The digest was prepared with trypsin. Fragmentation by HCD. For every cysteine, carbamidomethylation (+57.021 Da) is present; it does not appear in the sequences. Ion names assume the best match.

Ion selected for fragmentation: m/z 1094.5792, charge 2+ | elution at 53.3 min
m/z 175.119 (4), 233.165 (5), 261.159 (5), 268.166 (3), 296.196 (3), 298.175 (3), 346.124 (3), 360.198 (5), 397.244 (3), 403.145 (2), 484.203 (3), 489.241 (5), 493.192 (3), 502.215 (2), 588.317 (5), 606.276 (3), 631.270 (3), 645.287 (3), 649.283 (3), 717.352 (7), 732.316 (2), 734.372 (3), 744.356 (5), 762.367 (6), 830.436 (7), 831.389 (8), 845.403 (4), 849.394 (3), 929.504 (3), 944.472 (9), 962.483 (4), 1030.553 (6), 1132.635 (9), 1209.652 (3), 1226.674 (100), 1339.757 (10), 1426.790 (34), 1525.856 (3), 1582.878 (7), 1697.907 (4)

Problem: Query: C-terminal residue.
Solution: Arginine [R].

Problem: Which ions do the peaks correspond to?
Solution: y1 +R (175.119), y3 +AN (360.198), y4 +E (489.241), y6 +EV (717.352), y7 +I (830.436), y8 +V (929.504), y9 +T (1030.553), y11 +PV (1226.674), y12 +I (1339.757), y13 +S (1426.790), y14 +V (1525.856), y15 +G (1582.878), y16 +D (1697.907), b2 +IF (261.159), b5 +TED (606.276), b7 +GV (762.367), b8 +S (849.394), b9 +I (962.483), y11-NH3 (1209.652), b6-H2O (645.287), b7-H2O (744.356), b8-H2O (831.389), b9-H2O (944.472), a2 (233.165), a7 (734.372), internal SIP (298.175), internal TED (346.124), internal VSIP (397.244), internal TEDG (403.145), internal FTED (493.192)

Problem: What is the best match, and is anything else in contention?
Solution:
1) IFTEDGVSIPVTVIEVEANR: 0.99